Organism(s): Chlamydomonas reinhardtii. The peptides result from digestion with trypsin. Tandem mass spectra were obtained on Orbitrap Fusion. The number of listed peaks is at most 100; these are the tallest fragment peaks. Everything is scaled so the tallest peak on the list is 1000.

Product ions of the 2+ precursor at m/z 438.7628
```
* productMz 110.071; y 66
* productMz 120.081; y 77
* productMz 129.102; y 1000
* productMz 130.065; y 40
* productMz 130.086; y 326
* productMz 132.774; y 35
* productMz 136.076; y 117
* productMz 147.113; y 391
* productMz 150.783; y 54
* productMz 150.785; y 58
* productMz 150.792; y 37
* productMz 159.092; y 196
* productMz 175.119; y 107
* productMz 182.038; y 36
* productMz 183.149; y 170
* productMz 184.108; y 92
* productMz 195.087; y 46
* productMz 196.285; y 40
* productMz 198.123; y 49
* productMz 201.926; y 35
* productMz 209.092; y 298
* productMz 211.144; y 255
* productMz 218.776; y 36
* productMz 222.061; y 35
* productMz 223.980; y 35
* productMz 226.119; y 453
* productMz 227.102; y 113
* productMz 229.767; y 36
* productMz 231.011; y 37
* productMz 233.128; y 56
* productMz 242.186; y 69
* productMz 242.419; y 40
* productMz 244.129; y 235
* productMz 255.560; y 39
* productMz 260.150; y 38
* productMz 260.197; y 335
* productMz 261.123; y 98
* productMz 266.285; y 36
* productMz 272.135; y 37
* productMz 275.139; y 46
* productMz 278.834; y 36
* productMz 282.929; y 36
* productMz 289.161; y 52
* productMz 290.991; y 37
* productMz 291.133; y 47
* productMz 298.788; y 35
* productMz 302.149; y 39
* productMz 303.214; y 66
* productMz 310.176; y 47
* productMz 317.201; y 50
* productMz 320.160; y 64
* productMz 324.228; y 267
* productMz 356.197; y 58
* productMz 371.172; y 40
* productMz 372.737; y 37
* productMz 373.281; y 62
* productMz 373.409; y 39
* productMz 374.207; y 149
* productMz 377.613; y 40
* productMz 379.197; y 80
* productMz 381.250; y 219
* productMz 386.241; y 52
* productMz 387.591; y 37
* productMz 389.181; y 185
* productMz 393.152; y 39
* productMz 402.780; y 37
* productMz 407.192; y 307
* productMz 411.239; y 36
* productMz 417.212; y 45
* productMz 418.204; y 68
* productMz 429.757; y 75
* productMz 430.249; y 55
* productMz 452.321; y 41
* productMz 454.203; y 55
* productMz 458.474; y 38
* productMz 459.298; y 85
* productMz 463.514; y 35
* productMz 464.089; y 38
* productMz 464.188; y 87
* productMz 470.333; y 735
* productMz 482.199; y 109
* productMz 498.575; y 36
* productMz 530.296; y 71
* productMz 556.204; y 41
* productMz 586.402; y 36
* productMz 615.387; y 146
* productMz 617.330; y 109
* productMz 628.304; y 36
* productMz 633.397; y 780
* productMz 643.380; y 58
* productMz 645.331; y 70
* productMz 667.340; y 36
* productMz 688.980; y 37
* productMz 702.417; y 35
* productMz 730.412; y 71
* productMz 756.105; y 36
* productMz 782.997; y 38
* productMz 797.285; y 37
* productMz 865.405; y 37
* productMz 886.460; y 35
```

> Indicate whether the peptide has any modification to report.
Nope.

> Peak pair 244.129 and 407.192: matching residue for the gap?
They sit 163.063 apart, and that matches tyrosine (Y) (residue mass 163.063).

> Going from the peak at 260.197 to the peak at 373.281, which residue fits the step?
Delta = 113.084; match: leucine or isoleucine (L/I) (residue mass 113.084).

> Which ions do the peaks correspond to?
y1 +K = 147.113, y2 +L = 260.197, y3 +L = 373.281, y4 +P = 470.333, y5 +Y = 633.397, y5++ = 317.201, y6++ +K = 381.250, b2 +DK = 244.129, b3 +Y = 407.192, b5 +PL = 617.330, b6 +L = 730.412, y1-H2O = 129.102, y1-NH3 = 130.086, y2-H2O = 242.186, y4-H2O = 452.321, y6-NH3++ = 372.737, b2-H2O = 226.119, b2-NH3 = 227.102, b3-H2O = 389.181, a3 = 379.197, a6 = 702.417, prec-H2O++ = 429.757, prec-NH3++ = 430.249, int PL-CO = 183.149, int PL = 211.144, int YP-CO = 233.128, int YP = 261.123, int PLL = 324.228, int YPL = 374.207, imm(Y) = 136.076

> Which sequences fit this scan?
DKYPLLK
Confidence: almost certain, 99%

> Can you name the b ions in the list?
b2, b3, b5 and b6.

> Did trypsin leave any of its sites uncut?
No cut occurred after K2, so the count is 1.

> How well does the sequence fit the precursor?
The calculated m/z equals 438.7631; accordingly, the error equals -0.7 ppm.